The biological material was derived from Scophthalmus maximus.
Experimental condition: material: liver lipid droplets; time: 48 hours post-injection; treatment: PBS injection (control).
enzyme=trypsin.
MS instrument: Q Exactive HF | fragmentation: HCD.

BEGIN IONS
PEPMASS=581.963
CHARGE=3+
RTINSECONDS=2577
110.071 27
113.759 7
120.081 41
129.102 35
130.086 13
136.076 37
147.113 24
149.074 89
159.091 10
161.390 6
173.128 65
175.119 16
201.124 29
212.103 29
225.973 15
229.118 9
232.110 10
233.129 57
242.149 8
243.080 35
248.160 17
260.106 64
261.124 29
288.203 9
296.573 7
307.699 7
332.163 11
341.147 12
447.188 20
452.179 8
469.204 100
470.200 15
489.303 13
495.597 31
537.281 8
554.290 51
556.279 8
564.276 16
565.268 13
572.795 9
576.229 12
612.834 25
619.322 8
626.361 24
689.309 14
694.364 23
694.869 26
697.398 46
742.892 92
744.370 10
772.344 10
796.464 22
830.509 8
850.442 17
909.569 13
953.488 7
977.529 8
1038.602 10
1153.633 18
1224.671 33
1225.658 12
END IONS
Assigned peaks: {"H immonium": 110.071, "y1-18": 129.102, "y1-17": 130.086, "Y immonium": 136.076, "y1": 147.113, "a2": 232.110, "b2-17": 243.080, "y2": 248.160, "b2": 260.106, "int(PYAD)": 447.188, "y4": 489.303, "y13^3": 495.597, "int(PYADE)": 576.229, "y11^2": 612.834, "y5": 626.361, "int(PYADEL)": 689.309, "y12^2": 694.364, "y12^2 isotope": 694.869, "y6": 697.398, "y13^2": 742.892, "y7": 796.464, "y9": 1038.602, "y10": 1153.633, "y11": 1224.671}
ID: MQPYADELVAHLQTK (prob. 99%)
Molecular formula: C77H122N20O24S | Calculated monoisotopic mass: 1742.8662 Da | Share of listed intensity explained: 46% | Cleavages seen: 11 of 14 | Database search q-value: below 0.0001 | Neutral mass: 1742.867 Da | Stretches of unproven order: M1-Q2, E7-L8, L12-Q13